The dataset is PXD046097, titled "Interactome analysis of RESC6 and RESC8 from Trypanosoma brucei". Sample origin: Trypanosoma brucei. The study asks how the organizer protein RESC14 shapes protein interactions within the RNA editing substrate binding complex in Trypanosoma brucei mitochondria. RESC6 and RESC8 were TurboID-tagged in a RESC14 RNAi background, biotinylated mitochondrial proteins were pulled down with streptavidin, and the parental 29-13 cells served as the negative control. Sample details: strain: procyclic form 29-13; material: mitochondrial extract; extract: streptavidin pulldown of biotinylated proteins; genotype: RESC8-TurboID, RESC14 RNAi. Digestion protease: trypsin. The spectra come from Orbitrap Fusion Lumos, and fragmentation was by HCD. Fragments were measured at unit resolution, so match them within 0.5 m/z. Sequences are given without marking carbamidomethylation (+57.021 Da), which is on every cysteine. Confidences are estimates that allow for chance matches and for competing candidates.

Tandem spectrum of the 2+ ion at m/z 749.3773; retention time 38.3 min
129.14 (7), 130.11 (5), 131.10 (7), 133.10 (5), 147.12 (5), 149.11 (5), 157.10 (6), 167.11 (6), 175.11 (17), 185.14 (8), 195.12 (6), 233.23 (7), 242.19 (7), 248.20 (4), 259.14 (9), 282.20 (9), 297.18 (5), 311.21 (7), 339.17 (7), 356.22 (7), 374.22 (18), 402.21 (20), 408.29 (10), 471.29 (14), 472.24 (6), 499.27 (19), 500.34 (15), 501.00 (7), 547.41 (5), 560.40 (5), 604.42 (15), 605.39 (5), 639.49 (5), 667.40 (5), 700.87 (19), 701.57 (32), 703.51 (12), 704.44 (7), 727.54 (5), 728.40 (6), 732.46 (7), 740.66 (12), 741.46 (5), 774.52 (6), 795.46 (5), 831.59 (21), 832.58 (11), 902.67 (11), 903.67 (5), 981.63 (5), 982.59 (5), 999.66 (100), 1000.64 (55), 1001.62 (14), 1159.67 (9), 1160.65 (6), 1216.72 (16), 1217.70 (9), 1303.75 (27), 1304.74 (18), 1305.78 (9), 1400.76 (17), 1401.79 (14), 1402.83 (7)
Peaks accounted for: y1 +R 175.11; y5 547.41; y6 +G 604.42; y7 +V 703.51; y8 +A 774.52; y9 +G 831.59; y10 +A 902.67; y11 +P 999.66; y12 +C 1159.67; y13 +G 1216.72; y14 +S 1303.75; y15 +P 1400.76; y15^2+ 700.87; b2 +PP 195.12; b3 +S 282.20; b4 +G 339.17; b5 +C 499.27; b7 +PA 667.40; b9 +GA 795.46; y1-H2O 157.10; y2-NH3 259.14; y11-H2O 981.63; a2 167.11; a4 311.21; a5 471.29; a7 639.49; p-H2O^2+ 740.66; y6 isotope 605.39; y7 isotope 704.44; y9 isotope 832.58; y10 isotope 903.67; y11 isotope 1000.64; y12 isotope 1160.65; y13 isotope 1217.70; y14 isotope 1304.74; y15 isotope 1401.79
Interpretation: PPSGCPAGAVGGTLTR - 0.99
Modified residues: only the fixed ones
Chemical formula: C62H104N20O21S
Mass error: -0.3 ppm
Explained intensity: 68%
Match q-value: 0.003
Protein: Acetyl-CoA carboxylase, putative (Tb08.10K10.720, Q57YR7)
Protein positions: 1368-1383
Measured neutral mass: 1496.740 Da
Specificity: one end was not made by the enzyme
Stretches of unproven order: G12-T15